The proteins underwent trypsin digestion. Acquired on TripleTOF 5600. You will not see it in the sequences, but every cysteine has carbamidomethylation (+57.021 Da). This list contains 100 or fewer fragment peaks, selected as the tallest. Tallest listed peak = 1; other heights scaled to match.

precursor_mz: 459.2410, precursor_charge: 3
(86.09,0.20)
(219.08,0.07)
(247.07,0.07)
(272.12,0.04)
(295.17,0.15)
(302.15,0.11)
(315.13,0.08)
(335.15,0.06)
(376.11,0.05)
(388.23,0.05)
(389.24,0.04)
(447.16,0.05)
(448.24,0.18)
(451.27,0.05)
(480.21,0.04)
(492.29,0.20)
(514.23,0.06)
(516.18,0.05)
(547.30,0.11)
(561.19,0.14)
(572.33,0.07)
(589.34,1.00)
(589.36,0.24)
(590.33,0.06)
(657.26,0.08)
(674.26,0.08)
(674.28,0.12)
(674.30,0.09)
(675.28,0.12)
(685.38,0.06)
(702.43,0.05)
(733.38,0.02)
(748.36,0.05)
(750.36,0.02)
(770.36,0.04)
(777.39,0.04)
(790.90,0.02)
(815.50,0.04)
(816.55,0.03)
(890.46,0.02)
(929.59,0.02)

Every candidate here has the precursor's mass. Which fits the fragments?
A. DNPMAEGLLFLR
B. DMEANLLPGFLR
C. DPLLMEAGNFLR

DMEANLLPGFLR, labeled B. Per candidate, the matched b and y ions number 0 for A, 10 for B and 0 for C.

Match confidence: 0.99
Explained peaks: 589.34: y5, 86.09: Imm-L/I, 492.29: y4, 295.17: y5²⁺, 561.19: b5, 674.28: b6, 302.15: int. PGF, 315.13: int. EAN, 657.26: b6-NH3, 219.08: a2, 247.07: b2, 702.43: y6, 447.16: b4, 376.11: b3, 815.50: y7